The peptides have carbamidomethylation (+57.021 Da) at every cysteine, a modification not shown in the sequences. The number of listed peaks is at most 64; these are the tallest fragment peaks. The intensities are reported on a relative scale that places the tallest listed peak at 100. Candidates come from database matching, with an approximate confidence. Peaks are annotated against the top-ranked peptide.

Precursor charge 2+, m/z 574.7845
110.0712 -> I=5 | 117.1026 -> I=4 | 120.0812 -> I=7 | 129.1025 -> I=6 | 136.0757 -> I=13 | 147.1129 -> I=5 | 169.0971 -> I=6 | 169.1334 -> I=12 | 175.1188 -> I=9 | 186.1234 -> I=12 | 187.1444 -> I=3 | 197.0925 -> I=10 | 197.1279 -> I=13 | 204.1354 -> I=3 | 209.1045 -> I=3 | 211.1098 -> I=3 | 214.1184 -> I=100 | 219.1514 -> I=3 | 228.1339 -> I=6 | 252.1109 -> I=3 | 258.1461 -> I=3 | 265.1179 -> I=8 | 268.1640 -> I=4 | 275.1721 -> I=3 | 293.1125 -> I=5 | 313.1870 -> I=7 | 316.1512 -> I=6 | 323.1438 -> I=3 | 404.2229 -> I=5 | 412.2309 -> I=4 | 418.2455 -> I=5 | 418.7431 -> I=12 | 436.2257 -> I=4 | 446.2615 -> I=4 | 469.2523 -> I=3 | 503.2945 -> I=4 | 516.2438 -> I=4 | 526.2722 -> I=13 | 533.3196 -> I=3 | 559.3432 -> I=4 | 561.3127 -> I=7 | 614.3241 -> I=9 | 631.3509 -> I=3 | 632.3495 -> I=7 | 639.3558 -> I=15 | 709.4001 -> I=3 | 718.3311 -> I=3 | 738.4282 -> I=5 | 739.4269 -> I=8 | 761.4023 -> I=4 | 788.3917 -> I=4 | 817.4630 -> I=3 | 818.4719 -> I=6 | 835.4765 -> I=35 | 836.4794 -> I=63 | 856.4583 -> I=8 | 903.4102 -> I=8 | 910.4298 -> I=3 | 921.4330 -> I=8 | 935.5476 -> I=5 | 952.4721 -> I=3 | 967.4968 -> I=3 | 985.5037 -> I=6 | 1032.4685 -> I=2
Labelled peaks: 136.08 imm(Y), 175.12 y(1), 265.12 a(2), 293.11 b(2), 404.22 y(4), 503.29 y(5), 614.32 y(6), 709.40 y(7)-H2O, 856.46 y(8), 967.50 y(9)-H2O, 985.50 y(9)
Possible identities:
1. YEELQ[-17.0265]VTAGR (prob. 0.35)
2. none of these (prob. 0.65)
Precursor neutral mass: 1147.554 Da

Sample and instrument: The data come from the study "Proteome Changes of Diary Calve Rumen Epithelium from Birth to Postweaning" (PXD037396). Biological source: Bos taurus. The sample was digested using trypsin. MS instrument: Q Exactive HF | fragmentation: HCD.